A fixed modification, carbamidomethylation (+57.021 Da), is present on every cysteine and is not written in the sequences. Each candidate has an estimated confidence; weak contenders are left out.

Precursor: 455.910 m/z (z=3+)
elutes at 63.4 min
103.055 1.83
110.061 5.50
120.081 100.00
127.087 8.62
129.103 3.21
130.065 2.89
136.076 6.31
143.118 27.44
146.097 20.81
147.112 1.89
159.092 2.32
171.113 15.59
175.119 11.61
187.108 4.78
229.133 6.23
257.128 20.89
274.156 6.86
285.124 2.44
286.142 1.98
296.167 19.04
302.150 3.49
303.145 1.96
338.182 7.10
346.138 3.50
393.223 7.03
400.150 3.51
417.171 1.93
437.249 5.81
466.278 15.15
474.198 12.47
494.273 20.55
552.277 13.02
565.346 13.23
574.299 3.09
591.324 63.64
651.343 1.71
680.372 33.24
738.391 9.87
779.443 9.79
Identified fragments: 120.081 imm F, 127.087 a1+, 129.103 y1-H2O+, 136.076 imm Y, 143.118 int. GL-CO, 147.112 y1+, 171.113 int. GL, 274.156 a2+, 285.124 b2-NH3+, 286.142 int. DGL, 302.150 b2+, 400.150 b3-NH3+, 466.278 y3+, 474.198 b4+, 565.346 y4+, 680.372 y5+, 779.443 y6+
Candidates, best first:
* (+26)-QFDGLVDVYRK (85%)
Calculated mass: 1364.7089 Da; Matched intensity: 53%; Bond coverage: 7 of 10; Protein's organism: Arabidopsis thaliana; Observed mass: 1364.708 Da; Order taken from the database: Q1-F2, D3-G4, Y9-R10

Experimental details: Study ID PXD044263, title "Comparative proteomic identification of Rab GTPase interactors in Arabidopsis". The sample was obtained from Arabidopsis thaliana. The sample: strain: Col-0; material: roots; treatment: naphthyl acetic acid; dose: 5 µM; time: 3 days after treatment (17 days growth); medium: 0.3x Murashige and Skoog, 1% sucrose, liquid; extract: anti-GFP co-immunoprecipitation of crosslinked microsomes. The protease here was trypsin. Instrument of acquisition: Q Exactive.